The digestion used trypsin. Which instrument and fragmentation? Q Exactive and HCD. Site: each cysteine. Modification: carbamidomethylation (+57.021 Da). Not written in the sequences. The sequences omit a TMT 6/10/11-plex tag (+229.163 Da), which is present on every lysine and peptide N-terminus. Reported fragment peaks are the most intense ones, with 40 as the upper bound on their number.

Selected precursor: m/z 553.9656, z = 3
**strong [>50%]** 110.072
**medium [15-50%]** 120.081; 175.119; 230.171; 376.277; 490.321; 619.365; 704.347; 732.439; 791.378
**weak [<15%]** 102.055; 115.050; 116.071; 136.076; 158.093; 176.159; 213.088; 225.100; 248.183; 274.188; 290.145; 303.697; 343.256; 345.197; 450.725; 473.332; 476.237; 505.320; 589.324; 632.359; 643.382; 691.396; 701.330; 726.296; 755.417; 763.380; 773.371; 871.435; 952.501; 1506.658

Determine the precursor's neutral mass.
1658.875 Da, the result of (m/z minus 1.00728) times 3.

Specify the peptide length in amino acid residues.
Length: 10 residues.

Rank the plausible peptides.
DMLDSHLENK
How sure: 99%

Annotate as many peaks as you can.
* 110.07 = immonium H
* 230.17 = intact tag
* 704.35 = b4
* 376.28 = y1
* 791.38 = b5
* 619.37 = y3
* 490.32 = y2
* 732.44 = y4
* 345.20 = b1
* 589.32 = b3
* 102.06 = immonium E
* 225.10 = internal-SH
* 773.37 = b5-H2O
* 476.24 = b2

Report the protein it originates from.
NIF3-like protein 1 (NIF3L1, Q9GZT8), residues 352 to 361.

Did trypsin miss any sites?
No missed cleavages.

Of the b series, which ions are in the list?
b1, b2, b3, b4 and b5.